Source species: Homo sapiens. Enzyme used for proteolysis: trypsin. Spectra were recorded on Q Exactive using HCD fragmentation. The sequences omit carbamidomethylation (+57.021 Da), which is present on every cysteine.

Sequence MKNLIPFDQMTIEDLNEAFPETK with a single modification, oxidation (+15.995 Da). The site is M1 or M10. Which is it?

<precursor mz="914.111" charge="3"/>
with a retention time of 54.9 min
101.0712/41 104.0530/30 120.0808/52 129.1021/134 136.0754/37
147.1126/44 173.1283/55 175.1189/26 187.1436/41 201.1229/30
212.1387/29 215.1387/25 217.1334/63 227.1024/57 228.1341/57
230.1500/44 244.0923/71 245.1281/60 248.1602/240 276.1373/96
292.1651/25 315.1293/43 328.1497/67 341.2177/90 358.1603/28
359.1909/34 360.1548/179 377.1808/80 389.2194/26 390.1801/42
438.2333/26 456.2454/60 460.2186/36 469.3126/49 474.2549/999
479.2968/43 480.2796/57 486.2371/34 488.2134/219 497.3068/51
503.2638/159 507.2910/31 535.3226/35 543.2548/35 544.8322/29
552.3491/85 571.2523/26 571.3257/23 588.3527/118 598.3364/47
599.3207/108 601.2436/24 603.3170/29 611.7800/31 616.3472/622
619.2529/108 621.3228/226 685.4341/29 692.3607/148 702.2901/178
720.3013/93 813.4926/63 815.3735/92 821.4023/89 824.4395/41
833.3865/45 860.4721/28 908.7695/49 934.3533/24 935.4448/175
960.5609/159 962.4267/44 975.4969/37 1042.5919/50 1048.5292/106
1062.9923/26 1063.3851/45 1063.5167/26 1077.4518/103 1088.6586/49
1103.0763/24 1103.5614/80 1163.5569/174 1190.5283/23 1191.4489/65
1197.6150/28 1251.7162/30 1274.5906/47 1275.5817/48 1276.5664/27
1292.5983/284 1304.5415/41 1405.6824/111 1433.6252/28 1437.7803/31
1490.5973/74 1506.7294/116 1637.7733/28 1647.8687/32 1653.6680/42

The modification resides on M1; written in full, M[+15.9949]KNLIPFDQMTIEDLNEAFPETK. Ion evidence (b2 at 276.1373, b4 at 503.2638 and b5 at 616.3472) fits M1, not M10.

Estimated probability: 99%
Peak annotations: y4 474.2549 | b5 616.3472 | y11 1292.5983 | y2 248.1602 | y5 621.3228 | internal PFDQ 488.2134 | internal PFD 360.1548 | y8 935.4448 | y10 1163.5569 | b4 503.2638 | y6 692.3607 | y1-H2O 129.1021 | a5 588.3527 | y13 1506.7294 | y12 1405.6824 | internal PFDQM 619.2529 | b5-NH3 599.3207 | y9 1048.5292 | b2 276.1373 | internal PFDQMT 720.3013 | internal NLI 341.2177 | y7 821.4023 | b5-CH4SO 552.3491 | b9 1103.5614 | internal DQ 244.0923 | internal PET 328.1497 | internal PF-CO 217.1334 | y4-H2O 456.2454 | internal PF 245.1281 | internal PE 227.1024 | internal NL 228.1341 | F immonium 120.0808 | internal KNLI 469.3126 | y11-NH3 1275.5817 | b5-H2O 598.3364 | y11-H2O 1274.5906 | y1 147.1126 | y2-H2O 230.1500 | internal NEA 315.1293 | b3 390.1801 | Q immonium 101.0712 | internal TI-CO 187.1436 | b8 975.4969 | b4-NH3 486.2371 | y3-H2O 359.1909 | M immonium 104.0530 | y5-H2O 603.3170 | b2-CH4SO 212.1387 | b7 860.4721 | y14 1637.7733 | internal IED 358.1603 | y18++ 1062.9923 | internal TI 215.1387